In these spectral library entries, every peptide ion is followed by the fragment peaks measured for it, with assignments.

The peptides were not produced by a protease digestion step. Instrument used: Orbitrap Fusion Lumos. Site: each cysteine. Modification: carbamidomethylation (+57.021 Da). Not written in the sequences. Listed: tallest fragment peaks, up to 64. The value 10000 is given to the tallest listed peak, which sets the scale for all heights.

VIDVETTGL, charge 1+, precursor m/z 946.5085
-----
110.071=1754
120.080=1161
126.054=735
129.102=3860
136.075=2927
143.117=821
159.076=1018
169.097=795
171.112=817 y2-H2O
185.091=1630
185.164=6021 a2
187.107=1326
189.122=945 y2
201.123=869
203.102=935
213.086=753
213.159=10000 b2
215.102=2460
217.081=875
229.117=906
241.190=765
245.076=4385
266.149=775
269.185=1033
290.169=1975 y3
296.123=733
296.197=913
302.170=2184
312.227=1276
314.133=1371
328.113=3909
328.185=3933 b3
344.143=5850 DVE internal
346.123=3323
355.196=1006
371.153=786
381.249=825
385.135=860
391.218=1083 y4
399.223=6836
411.149=2152
427.181=4983
427.253=1991 b4
429.159=3701
443.213=1151
445.192=2238 DVET internal
457.228=3418 IDVE internal
457.261=741
468.169=793
486.183=1648
510.217=1584
511.275=796
526.250=818
528.228=2051
528.301=985
538.283=1041 b5-H2O
540.265=1738
558.275=1429
599.264=1104
617.271=819
639.335=1609 b6-H2O
641.316=814
680.326=1021
728.453=809
-----
Confidence: high, 99%

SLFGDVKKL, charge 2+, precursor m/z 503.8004
-----
102.055=201
110.071=782
120.081=2964 imm F
129.102=4980
132.102=256 y1
136.076=674
141.102=186
143.118=156
155.118=376
166.086=508
173.128=6519 a2
182.081=282
183.113=313 b2-H2O
200.139=174
201.123=1980 b2
219.079=146
226.155=572
228.170=383 VK internal
233.164=173
257.196=444 KK internal
260.196=632 y2
297.155=147
310.104=186
320.123=834 FGD internal
337.187=186
348.190=168 b3
356.265=198 VKK internal
388.291=713 y3
391.197=751
419.191=670 FGDV internal
421.232=130
487.359=604 y4
528.313=463
547.285=392
560.971=491
561.306=588
561.640=246
582.361=147
602.387=407 y5
610.363=236
641.397=150 y6-H2O
656.387=304
659.407=2959 y6
675.381=1279
678.354=1580
681.404=184
684.382=782
693.391=410
694.404=163
725.381=139
753.434=172
788.467=402 y7-H2O
803.461=189
806.476=10000 y7
825.421=175
840.318=183
875.496=145 b8
893.507=452
919.559=431 y8
1006.590=1859 prec
1484.877=186
1517.858=439
1569.956=185
1668.998=234
-----
Confidence: high, 99%

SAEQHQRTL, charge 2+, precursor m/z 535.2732
-----
101.070=128 imm Q
102.054=124 imm E
110.071=218 imm H
115.086=102
129.102=2375
131.081=692 a2
155.117=124
159.076=669 b2
178.150=111
200.138=246
226.154=514
233.149=111 y2
240.097=191 EQ-H2O internal
257.196=105
258.108=122 EQ internal
288.118=347 b3
305.145=161
389.250=517 y3
425.285=112
455.729=199
496.322=279
500.278=108 y4-NH3
500.604=163
500.937=106
517.308=1520 y4
517.754=119
525.240=301 a5
526.268=470 prec-H2O(2+)
528.619=176
528.955=380
553.235=370 b5
654.366=2668 y5
681.294=177 b6
750.401=634
764.412=629 y6-H2O
765.397=656 y6-NH3
782.425=1376 y6
837.400=895 b7
876.430=435
893.459=1038 y7-H2O
894.444=158 y7-NH3
911.467=1753 y7
920.426=141 b8-H2O
938.441=740 b8
956.451=870
982.499=900 y8
1052.509=1449
1069.534=10000 prec
1365.754=278
1481.777=295
1498.791=1294
-----
Confidence: high, 99%

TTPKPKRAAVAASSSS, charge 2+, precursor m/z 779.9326
-----
129.102=139
175.108=100 a2
226.154=439
539.330=130
1050.639=269 b10
1121.676=162 b11
1131.608=1063 y12
1192.712=335 b12
1251.712=238
1279.743=253 b13
1338.744=182 y14-H2O
1348.768=173 b14-H2O
1356.753=2722 y14
1366.778=246 b14
1435.794=231 b15-H2O
1453.805=428 b15
1496.814=1016
1505.806=262
1514.822=262
1522.829=192
1540.842=799
1558.849=10000 prec
-----
Confidence: high, 99%

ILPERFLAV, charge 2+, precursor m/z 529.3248
-----
118.086=217 y1
120.081=142 imm F
189.123=254 y2
199.180=1600 a2
227.175=505 b2
233.164=142
605.375=201 y5
615.359=570
643.354=882 PERFL internal
686.396=526
714.391=1632 PERFLA internal
732.401=249
734.418=364 y6
756.438=111 b6
813.464=116 y7-H2O
827.476=128
831.470=10000 y7
869.522=145 b7
940.558=128 b8
944.554=323 y8
-----
Confidence: high, 99%

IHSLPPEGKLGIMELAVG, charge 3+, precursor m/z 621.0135
-----
110.071=409 imm H
120.080=374
129.102=1284
136.076=341
143.118=363 LG-CO internal
166.061=365
171.112=342 LG internal
175.107=1525 y2
219.112=328
223.154=245 a2
226.154=264
234.123=456
245.112=2406
251.149=2421 b2
264.105=293
320.171=884 b3-H2O
332.196=704
338.181=1587 b3
348.165=296
366.176=245
374.173=257 IME internal
405.259=266
423.270=437 a4
433.254=2427 b4-H2O
445.279=283
451.265=2434 b4
463.229=373
525.194=356
548.319=419 b5
645.615=287
706.505=270
729.396=306
754.411=263
774.413=366 b7
792.462=279
834.459=279
837.876=247
848.463=277
913.516=253
923.498=375
1024.553=279
1052.541=3130
1068.578=236
1072.612=231 b10
1099.315=283
1123.580=471
1137.624=260
1139.626=282
1165.624=2783
1208.661=633
1236.663=4790
1242.713=1455 b12
1252.657=393
1373.758=1516 b13
1389.714=592
1436.786=260
1474.808=833 a14
1484.778=745 b14-H2O
1502.798=10000 b14
1573.840=699
1587.893=640 a15
1615.886=2834 b15
1680.897=392
1686.915=1976 b16
-----
Confidence: high, 99%